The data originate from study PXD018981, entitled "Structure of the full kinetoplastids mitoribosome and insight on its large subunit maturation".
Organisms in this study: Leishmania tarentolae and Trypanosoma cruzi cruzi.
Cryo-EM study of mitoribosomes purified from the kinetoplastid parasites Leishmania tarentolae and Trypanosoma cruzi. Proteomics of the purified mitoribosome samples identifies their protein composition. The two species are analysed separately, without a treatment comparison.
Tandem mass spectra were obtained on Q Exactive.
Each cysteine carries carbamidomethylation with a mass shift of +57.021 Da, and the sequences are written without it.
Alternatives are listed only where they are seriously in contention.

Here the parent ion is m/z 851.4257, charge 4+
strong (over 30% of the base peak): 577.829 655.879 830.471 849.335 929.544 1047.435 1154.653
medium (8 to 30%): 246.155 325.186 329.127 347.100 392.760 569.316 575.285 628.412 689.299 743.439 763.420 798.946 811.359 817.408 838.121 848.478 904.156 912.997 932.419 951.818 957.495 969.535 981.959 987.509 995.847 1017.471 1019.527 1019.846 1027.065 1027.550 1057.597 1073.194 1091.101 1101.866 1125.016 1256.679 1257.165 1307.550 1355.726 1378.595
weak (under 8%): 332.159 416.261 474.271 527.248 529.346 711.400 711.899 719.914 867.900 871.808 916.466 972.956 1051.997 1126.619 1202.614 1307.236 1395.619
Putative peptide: RVSCADCPTPYAKDLEVASQPQVSDVLAVAR
Confidence: 99%
Chemical formula: C144H236N42O49S2 | Theoretical neutral mass: 3401.6708 Da | Mass error: +0.9 ppm | Cleavages seen: 19 of 30 | Observed mass: 3401.674 Da | Order taken from the database: R1-D6, P8-T9, P10-Y11, K13-D14, S19-Q20, A28-V29, A30-R31
Peak labels: 1154.653 = y11+, 830.471 = y8+, 577.829 = y11++, 1047.435 = b9+, 929.544 = y9+, 849.335 = b7+, 932.419 = b16++, 689.299 = b6+, 1378.595 = b12+, 1125.016 = b20++, 347.100 = internal-CAD, 628.412 = y6+, 743.439 = y7+, 1017.471 = b18++, 325.186 = internal-PQV, 981.959 = b17++, 811.359 = b14++, 569.316 = y11-NH3++, 1307.550 = b11+, 1057.597 = y10+, 575.285 = internal-PYAKD, 246.155 = y2+, 1051.997 = b19-H2O++, 529.346 = y5+, 527.248 = internal-PQVSD, 416.261 = y4+, 867.900 = b15++, 972.956 = b17-H2O++, 332.159 = internal-PYA